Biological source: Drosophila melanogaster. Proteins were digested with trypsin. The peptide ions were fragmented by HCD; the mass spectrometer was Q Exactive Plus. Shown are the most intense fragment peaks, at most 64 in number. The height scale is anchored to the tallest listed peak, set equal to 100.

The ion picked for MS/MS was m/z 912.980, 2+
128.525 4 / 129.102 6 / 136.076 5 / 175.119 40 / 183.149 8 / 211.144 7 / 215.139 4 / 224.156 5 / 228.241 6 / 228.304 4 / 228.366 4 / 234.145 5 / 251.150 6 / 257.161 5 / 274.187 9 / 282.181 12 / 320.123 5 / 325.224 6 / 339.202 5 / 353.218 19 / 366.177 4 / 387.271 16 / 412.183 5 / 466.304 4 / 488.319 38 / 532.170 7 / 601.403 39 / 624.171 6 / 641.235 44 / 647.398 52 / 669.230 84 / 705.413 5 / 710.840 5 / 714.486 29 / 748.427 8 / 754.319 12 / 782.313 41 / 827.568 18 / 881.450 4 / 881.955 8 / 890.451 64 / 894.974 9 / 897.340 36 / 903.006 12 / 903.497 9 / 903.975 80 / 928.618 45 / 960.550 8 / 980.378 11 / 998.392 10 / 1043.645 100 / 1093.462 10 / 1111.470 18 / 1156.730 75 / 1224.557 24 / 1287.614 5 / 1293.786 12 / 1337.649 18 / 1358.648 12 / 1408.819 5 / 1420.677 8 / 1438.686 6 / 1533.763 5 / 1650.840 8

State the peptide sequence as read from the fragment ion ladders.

The precursor appears at m/z 912.980 with charge 2+; its neutral mass is 1823.945 Da.

Start at 19.018 (water plus a proton) and follow the y series from the C-terminus:
y1 175.119: +156.101 = R
y2 274.187: +99.068 = V
y3 387.271: +113.084 = L/I
y4 488.319: +101.048 = T
y5 601.403: +113.084 = L/I
y6 714.486: +113.083 = L/I
y7 827.568: +113.082 = L/I
y8 928.618: +101.050 = T
y9 1043.645: +115.027 = D
y10 1156.730: +113.085 = L/I
y11 1293.786: +137.056 = H
y12 1408.819: +115.033 = D
From the end of the y ladder to the whole peptide (MH+): 416.13 = a gap, not read here

With a proton (1.007) as the starting point, the b ladder from the N-terminus reads:
b? 532.170: +531.163 = a gap, not read here
b? 669.230: +137.060 = H
b? 782.313: +113.083 = L/I
b? 897.340: +115.027 = D
b? 998.392: +101.052 = T
b? 1111.470: +113.078 = L/I
b? 1224.557: +113.087 = L/I
b? 1337.649: +113.092 = L/I
b? 1438.686: +101.037 = T
b? 1650.840: +212.154 = tentatively L/I + V, order unknown
Spacing between the final b ion and MH+ minus water: 156.10 = R

Together the steps give {416.13}DHLDTLLLTLVR, with each open stretch written as its mass. Any L could be I.

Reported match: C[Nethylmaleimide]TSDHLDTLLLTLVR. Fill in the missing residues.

- C[Nethylmaleimide]TS: calculated 416.137, observed 416.13
Total: 1823.945 Da calculated, 1823.945 Da from the precursor.

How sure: high, 99%
Fragment ions: {"175.119": "y1", "215.139": "int. TL", "251.150": "int. HL", "257.161": "y2-NH3", "274.187": "y2", "366.177": "int. DHL", "387.271": "y3", "488.319": "y4", "532.170": "b4", "601.403": "y5", "641.235": "a5", "647.398": "y11(2+)", "669.230": "b5", "710.840": "b12-H2O(2+)", "714.486": "y6", "748.427": "y13(2+)", "754.319": "a6", "782.313": "b6", "827.568": "y7", "897.340": "b7", "903.975": "p-H2O(2+)", "928.618": "y8", "980.378": "b8-H2O", "998.392": "b8", "1043.645": "y9", "1093.462": "b9-H2O", "1111.470": "b9", "1156.730": "y10", "1224.557": "b10", "1293.786": "y11", "1337.649": "b11", "1408.819": "y12", "1420.677": "b12-H2O", "1438.686": "b12", "1533.763": "b13-H2O", "1650.840": "b14"}